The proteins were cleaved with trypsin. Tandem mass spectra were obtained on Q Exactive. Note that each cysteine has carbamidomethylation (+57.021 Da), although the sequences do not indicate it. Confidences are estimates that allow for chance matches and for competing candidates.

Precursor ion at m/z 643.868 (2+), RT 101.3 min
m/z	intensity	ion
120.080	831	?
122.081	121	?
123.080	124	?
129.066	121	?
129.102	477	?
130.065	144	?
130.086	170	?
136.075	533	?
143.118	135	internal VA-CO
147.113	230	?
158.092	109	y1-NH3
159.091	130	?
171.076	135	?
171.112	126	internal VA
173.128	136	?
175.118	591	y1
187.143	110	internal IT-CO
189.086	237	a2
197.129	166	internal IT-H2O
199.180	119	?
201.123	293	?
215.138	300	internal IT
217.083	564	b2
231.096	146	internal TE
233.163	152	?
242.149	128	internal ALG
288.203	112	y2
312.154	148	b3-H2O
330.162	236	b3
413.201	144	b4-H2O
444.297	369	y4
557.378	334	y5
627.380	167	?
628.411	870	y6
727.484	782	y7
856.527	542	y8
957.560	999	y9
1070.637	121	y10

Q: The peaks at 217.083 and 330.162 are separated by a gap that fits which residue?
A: gap=113.079; residue=leucine or isoleucine (L/I); residue mass=113.084

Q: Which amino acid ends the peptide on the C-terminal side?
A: Arginine, symbol R.

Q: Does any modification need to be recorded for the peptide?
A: Modifications to report: none.

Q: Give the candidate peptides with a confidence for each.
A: TDITEVALGVLR
Assignment confidence: 0.99

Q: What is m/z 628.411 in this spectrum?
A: m/z 628.411: y6, the last 6 residues (ALGVLR), charge 1+.

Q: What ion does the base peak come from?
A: The peak at m/z 957.560 belongs to y9, i.e. the last 9 residues (TEVALGVLR), charge 1+.